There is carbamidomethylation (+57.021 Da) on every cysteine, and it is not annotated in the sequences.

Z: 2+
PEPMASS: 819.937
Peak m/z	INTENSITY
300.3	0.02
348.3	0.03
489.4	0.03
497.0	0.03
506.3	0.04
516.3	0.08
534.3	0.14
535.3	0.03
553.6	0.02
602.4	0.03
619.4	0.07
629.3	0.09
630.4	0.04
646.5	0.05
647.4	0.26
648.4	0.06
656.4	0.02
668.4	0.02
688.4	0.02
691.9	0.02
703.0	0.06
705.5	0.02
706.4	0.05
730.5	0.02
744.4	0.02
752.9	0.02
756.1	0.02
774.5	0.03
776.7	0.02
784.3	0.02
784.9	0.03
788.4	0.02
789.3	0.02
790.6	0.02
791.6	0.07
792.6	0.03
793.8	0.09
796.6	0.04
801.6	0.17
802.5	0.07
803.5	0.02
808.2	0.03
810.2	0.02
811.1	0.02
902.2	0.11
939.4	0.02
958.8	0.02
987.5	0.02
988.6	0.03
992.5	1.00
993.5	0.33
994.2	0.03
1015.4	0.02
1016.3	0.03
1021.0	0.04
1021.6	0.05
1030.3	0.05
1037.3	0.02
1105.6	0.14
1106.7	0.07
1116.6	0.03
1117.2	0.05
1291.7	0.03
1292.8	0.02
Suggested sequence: SFLWIPVQQYTTR
Confidence in the match: near certain
Mods: none
Formula: C78H115N19O20
Theoretical neutral mass: 1637.8566 Da
Share of listed intensity explained: 61%
Bonds covered: 6 of 12
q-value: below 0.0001
Order not fixed by the main ion series: S1-F2, V7-Q8, Q9-R13
Fragment annotation: 348.3 -> b3, 506.3 -> a4, 516.3 -> b4-H2O, 534.3 -> b4, 535.3 -> b4 iso1, 619.4 -> a5, 629.3 -> b5-H2O, 646.5 -> y10^2, 647.4 -> b5, 648.4 -> b5 iso1, 668.4 -> y5, 703.0 -> y11^2, 744.4 -> b6, 992.5 -> y8, 993.5 -> y8 iso1, 1105.6 -> y9, 1106.7 -> y9 iso1, 1291.7 -> y10, 1292.8 -> y10 iso1

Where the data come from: The specimen is from Magallana gigas. The sample: material: gill mitochondria; extract: phosphoprotein-enriched mitochondrial proteins. The proteins had been digested by trypsin. Fragments were measured at unit resolution, so match them within 0.5 m/z.